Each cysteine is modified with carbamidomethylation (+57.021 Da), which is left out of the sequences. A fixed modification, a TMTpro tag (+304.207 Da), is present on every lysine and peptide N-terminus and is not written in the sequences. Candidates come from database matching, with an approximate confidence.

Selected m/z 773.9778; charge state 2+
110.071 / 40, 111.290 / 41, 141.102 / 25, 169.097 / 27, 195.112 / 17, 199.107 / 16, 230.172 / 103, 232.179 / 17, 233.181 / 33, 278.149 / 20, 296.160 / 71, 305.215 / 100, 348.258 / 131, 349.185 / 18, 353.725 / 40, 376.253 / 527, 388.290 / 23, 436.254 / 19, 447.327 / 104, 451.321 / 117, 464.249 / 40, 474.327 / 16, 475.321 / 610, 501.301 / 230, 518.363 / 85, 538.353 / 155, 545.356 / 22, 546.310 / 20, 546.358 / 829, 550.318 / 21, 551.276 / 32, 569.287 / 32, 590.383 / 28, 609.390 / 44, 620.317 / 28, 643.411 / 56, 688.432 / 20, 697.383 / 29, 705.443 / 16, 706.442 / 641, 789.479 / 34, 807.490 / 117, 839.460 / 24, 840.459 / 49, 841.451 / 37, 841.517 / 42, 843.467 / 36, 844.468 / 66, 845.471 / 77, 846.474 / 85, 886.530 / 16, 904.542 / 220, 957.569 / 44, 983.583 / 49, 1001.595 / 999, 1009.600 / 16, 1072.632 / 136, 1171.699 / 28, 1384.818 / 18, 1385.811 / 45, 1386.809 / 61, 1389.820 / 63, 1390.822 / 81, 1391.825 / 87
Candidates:
#1 AVAPPTPASK (firm, 99%)
Modifications: only the fixed ones; Mass error: +2.2 ppm; Bond coverage: 9 of 9; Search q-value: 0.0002; Source protein: Chromobox protein homolog 2 (CBX2, Q14781); Taxon: Homo sapiens; Residues the ladder does not order: none
Explained peaks: 1001.595 y7, 546.358 b3, 706.442 y4, 475.321 b2, 376.253 b1, 501.301 y7(2+), 904.542 y6, 538.353 y2, 1072.632 y8, 348.258 a1, 451.321 y1, 807.490 y5, 447.327 a2, 305.215 tag ion, 518.363 a3, 296.160 int(PPT), 643.411 b4, 983.583 y7-18, 609.390 y3, 841.517 b6, 464.249 int(PPTPA), 789.479 y5-18, 1171.699 y9, 169.097 int(AP), 141.102 int(AP-28), 278.149 int(PPT-18), 688.432 y4-18, 195.112 int(PP), 886.530 y6-18, 199.107 int(PT), 1009.600 b8

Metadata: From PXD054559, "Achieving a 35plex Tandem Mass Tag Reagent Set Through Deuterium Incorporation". Organism(s): Homo sapiens. Recorded for this sample: material: cells. Proteins were subjected to digestion with trypsin. Fragmented using HCD.